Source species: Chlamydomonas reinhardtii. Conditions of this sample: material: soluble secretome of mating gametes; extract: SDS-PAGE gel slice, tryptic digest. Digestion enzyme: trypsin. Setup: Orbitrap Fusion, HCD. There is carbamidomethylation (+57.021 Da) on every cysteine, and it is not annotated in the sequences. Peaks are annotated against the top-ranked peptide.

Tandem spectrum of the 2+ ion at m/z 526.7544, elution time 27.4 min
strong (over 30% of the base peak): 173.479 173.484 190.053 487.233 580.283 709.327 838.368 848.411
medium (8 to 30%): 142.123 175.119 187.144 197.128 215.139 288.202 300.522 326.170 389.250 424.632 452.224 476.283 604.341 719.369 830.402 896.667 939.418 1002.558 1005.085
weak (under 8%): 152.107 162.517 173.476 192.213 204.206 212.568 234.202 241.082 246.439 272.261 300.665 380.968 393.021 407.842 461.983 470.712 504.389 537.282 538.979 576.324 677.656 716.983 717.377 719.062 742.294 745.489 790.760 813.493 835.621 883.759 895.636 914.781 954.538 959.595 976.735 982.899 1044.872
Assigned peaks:
  175.119 y1 +R
  452.224 y3 +NY
  580.283 y5 +GA
  709.327 y6 +E
  838.368 y7 +E
  939.418 y8 +T
  215.139 b2 +LT
  197.128 b2-18
  326.170 b3-18
  187.144 a2
First choice: LTEEGANYR, almost certain
Modifications: none
Calculated monoisotopic mass: 1051.4934 Da
Backbone bonds with an ion: 6 of 8
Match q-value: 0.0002
From protein: Uncharacterized protein (CHLRE_10g421300v5, A0A2K3D970)
Position in protein: 168-176
Observed mass: 1051.494 Da